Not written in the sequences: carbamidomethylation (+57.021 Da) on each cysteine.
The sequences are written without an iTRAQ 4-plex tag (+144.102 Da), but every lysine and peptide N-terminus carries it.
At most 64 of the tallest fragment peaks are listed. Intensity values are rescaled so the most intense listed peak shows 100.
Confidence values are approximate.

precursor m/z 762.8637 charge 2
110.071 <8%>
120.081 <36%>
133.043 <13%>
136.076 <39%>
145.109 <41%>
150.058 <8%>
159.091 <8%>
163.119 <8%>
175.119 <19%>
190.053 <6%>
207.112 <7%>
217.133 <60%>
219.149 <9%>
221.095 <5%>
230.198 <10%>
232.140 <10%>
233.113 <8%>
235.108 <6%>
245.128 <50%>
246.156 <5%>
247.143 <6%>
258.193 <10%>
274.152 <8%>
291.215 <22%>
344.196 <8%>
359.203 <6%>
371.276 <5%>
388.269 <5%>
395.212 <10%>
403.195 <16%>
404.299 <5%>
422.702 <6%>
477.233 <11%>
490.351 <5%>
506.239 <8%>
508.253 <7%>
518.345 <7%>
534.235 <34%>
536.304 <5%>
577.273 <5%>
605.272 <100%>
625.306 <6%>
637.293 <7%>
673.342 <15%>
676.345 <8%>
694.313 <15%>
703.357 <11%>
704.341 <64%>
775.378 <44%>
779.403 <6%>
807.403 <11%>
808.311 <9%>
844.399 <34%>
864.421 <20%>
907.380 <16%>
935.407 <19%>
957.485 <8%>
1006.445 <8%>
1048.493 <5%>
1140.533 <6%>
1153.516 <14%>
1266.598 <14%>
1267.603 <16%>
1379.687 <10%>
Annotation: y2+ +VD 233.113, y4+ +PF 477.233, b1+ +E 274.152, b2+ +E 403.195, b3+ +M 534.235, b4+ +A 605.272, b5+ +V 704.341, b6+ +A 775.378, b7+ +C 935.407, b8+ +L 1048.493, a1+ 246.156, a3+ 506.239, a4+ 577.273, a5+ 676.345, int. PFV 344.196, imm(F) 120.081, imm(C(cam)) 133.043, tag ion 145.109
Suggested sequence: EEMAVACLPFVD, 99%
Elemental formula: C64[13C]3H105N14[15N]O21S2 | Share of listed intensity explained: 43% | Bond coverage: 9 of 11 | Protein's organism: Mus musculus | Precursor neutral mass: 1523.713 Da | Peptide ends: one end was not made by the enzyme | Residues the ladder does not order: P9-F10, V11-D12

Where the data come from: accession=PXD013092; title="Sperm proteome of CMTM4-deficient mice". Sampled organism(s): Mus musculus. Experimental condition: material: sperm; itraq mix: Cmtm4 knockout and wild type. The sample was digested using trypsin. Measurements were performed with Q Exactive as the instrument.